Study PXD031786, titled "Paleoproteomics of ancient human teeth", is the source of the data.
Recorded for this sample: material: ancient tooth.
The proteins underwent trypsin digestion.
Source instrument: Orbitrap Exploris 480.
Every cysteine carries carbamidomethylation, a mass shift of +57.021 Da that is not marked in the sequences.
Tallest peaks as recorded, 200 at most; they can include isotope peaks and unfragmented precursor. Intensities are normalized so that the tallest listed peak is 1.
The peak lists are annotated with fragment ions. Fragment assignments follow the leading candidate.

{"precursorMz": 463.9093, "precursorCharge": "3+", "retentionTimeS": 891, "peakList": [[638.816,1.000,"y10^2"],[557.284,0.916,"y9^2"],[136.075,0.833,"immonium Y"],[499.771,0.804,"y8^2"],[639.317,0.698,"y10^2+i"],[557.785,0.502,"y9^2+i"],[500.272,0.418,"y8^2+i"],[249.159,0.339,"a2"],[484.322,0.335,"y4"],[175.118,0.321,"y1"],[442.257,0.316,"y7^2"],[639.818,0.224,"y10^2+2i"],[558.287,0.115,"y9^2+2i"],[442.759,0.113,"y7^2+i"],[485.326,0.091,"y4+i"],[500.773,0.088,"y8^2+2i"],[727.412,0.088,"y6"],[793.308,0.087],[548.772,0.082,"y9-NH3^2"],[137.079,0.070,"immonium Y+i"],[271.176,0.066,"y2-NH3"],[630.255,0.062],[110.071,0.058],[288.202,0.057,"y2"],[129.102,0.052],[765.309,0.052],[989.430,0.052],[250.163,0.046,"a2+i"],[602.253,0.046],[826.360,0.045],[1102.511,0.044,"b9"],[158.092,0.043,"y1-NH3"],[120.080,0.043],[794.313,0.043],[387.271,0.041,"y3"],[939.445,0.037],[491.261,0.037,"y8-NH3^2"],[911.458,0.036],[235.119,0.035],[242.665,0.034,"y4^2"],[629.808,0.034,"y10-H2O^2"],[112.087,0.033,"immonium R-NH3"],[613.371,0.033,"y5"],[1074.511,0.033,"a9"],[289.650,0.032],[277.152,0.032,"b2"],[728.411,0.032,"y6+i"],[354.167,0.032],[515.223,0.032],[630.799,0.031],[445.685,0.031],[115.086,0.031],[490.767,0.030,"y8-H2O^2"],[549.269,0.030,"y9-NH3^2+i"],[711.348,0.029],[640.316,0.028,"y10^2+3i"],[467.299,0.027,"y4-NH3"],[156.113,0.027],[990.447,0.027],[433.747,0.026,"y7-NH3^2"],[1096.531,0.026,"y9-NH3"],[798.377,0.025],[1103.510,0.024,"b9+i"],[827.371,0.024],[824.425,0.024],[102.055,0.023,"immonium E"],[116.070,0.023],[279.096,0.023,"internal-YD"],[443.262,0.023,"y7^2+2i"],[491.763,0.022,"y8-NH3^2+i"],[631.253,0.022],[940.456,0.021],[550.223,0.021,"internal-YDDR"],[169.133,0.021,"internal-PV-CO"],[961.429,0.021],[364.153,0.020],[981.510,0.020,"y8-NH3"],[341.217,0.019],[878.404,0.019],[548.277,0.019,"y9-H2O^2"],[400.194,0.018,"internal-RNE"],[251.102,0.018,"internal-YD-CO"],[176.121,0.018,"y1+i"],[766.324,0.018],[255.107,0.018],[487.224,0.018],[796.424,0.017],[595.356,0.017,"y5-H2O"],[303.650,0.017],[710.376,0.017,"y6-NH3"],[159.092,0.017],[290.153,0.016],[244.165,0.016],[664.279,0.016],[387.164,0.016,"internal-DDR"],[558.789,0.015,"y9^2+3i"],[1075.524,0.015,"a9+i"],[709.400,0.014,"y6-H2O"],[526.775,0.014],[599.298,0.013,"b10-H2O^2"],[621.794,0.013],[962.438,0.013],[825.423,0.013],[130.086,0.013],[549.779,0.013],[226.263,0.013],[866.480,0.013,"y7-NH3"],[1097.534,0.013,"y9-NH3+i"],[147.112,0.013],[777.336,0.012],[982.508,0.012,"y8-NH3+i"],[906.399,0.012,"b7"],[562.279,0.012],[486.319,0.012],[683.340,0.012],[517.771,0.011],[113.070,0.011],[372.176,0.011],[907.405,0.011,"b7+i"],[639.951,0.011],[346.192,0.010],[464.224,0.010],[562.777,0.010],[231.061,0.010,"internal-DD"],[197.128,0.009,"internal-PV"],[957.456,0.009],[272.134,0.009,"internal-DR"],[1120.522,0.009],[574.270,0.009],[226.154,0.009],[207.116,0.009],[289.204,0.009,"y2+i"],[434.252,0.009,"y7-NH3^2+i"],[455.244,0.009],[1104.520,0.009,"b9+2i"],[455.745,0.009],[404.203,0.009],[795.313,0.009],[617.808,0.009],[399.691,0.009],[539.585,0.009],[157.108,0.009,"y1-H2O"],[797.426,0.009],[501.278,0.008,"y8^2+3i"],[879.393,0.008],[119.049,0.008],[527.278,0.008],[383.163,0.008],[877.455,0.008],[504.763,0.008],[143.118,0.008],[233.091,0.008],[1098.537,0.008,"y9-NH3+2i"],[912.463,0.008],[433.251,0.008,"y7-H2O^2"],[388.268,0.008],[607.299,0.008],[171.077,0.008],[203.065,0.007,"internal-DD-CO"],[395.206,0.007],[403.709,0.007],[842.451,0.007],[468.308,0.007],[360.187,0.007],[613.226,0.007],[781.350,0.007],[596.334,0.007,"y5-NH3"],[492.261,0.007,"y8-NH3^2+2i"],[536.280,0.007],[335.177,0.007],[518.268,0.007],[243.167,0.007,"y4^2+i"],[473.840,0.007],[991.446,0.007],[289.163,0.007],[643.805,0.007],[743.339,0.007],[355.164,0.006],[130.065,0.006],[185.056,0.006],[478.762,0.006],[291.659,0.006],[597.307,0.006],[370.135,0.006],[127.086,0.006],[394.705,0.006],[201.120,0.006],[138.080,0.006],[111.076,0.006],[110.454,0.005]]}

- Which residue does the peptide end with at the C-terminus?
  R = arginine.

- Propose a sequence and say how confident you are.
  {"LYDDRNEPVLR": 0.99}